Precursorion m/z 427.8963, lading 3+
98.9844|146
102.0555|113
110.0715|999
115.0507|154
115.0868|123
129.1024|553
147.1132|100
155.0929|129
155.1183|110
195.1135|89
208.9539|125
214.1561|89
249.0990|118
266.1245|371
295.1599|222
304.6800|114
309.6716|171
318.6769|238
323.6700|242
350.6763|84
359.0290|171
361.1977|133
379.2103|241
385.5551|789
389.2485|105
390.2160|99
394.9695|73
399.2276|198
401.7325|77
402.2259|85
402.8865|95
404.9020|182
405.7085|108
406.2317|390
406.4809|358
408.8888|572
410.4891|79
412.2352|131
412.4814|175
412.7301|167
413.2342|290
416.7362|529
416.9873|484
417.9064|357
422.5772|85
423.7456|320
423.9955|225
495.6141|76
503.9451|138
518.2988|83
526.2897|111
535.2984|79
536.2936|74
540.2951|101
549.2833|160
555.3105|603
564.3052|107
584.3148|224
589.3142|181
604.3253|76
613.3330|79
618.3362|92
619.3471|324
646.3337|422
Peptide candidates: {"HQIKEPC[Carbamidomethyl]K[GG]K": "99%"}
PTMs: carbamidomethylation on C7 and a diglycine remnant of ubiquitin on K8 | Chemical formula: C54H92N18O16S | Calculated mass: 1280.6659 Da | Precursor mass error: +0.9 ppm | Explained intensity: 30% | Bonds covered: 6 of 8 | From protein: Interferon-induced helicase C domain-containing protein 1 (Ifih1, Q8R5F7) | Species: Mus musculus | Observed mass: 1280.667 Da | Residues the ladder does not order: H1-Q2, K4-E5
Peaks accounted for: 102.0555: immonium E, 110.0715: immonium H, 129.1024: y1-H2O, 147.1132: y1, 249.0990: b2-NH3, 266.1245: b2, 309.6716: b5-H2O++, 318.6769: b5++, 323.6700: y4++, 361.1977: b3-H2O, 379.2103: b3, 389.2485: y2, 549.2833: y3, 564.3052: y8-NH3++, 618.3362: b5-H2O, 646.3337: y4

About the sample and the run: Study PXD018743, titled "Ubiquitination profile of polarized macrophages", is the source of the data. Origin (species): Mus musculus. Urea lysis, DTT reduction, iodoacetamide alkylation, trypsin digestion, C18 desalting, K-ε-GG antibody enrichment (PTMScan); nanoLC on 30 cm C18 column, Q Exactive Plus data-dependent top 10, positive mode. Experimental condition: material: macrophages; treatment: lipopolysaccharide; extract: K-ε-GG ubiquitin remnant peptide enrichment. The sample was digested using trypsin. Fragmented by HCD.